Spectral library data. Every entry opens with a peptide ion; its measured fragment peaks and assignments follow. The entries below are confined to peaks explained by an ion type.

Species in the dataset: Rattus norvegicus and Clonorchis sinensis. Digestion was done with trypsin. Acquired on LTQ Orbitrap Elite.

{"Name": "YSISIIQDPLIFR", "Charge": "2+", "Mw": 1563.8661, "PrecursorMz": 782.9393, "data": [[120.080, 11, "imm F"], [136.075, 33, "imm Y"], [173.127, 16, "int(SI-CO)"], [175.118, 18, "y1"], [183.148, 8, "int(PL-CO)"], [199.178, 13, "int(II-CO)"], [201.122, 19, "int(SI)"], [211.142, 20, "int(PL)"], [223.107, 18, "a2"], [227.173, 16, "int(II)"], [233.091, 8, "b2-H2O"], [251.101, 19, "b2"], [270.144, 13, "int(SIS-H2O)"], [288.156, 5, "int(SIS)"], [305.159, 9, "y2-NH3"], [322.187, 7, "y2"], [324.227, 9, "int(PLI)"], [326.168, 15, "int(DPL)"], [346.175, 11, "b3-H2O"], [433.205, 14, "b4-H2O"], [439.256, 6, "int(DPLI)"], [628.375, 8, "y5-NH3"], [645.404, 100, "y5"], [1001.572, 15, "y8"], [1114.657, 7, "y9"], [1201.691, 13, "y10"]]}
How sure: 99%

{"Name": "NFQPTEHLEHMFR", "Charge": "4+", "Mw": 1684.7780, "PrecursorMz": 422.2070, "data": [[110.072, 100, "imm H"], [120.081, 95, "imm F"], [175.120, 34, "y1"], [234.126, 29, "a2"], [245.093, 24, "b2-NH3"], [249.100, 22, "int(EH-H2O)"], [251.153, 14, "int(HL)"], [267.110, 27, "int(EH)"], [269.110, 11, "int(HM)"], [276.136, 9, "int(FQ)"], [295.649, 18, "y4²⁺"], [305.164, 9, "y2-NH3"], [322.189, 33, "y2"], [362.184, 12, "a3"], [368.158, 18, "int(TEH)"], [380.194, 15, "int(EHL)"], [453.231, 38, "y3"], [485.243, 26, "y7²⁺"], [590.289, 47, "y4"], [719.334, 54, "y5"], [832.418, 38, "y6"], [969.478, 10, "y7"]]}
How sure: 99%

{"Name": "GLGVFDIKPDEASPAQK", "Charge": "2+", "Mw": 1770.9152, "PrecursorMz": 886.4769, "data": [[101.072, 12, "imm Q"], [120.082, 22, "imm F"], [129.103, 100, "y1-H2O"], [130.087, 11, "y1-NH3"], [141.103, 7, "int(PA-CO)"], [143.119, 28, "a2"], [147.114, 14, "y1"], [157.098, 14, "int(GV)"], [169.098, 12, "int(PA)"], [171.114, 29, "b2"], [185.093, 6, "int(SP)"], [213.088, 10, "int(PD)"], [228.136, 49, "b3"], [242.188, 7, "int(IK)"], [257.163, 15, "y2-H2O"], [258.146, 23, "y2-NH3"], [263.104, 14, "int(FD)"], [275.173, 11, "y2"], [297.158, 16, "int(PAQ)"], [299.210, 22, "a4"], [327.205, 8, "b4"], [342.132, 12, "int(PDE)"], [346.211, 7, "y3"], [362.173, 5, "int(VFD)"], [413.170, 11, "int(PDEA)"], [419.196, 8, "int(GVFD)"], [426.238, 6, "y4-NH3"], [443.265, 29, "y4"], [500.202, 9, "int(PDEAS)"], [530.297, 8, "y5"], [942.460, 11, "y9"]]}
How sure: 99%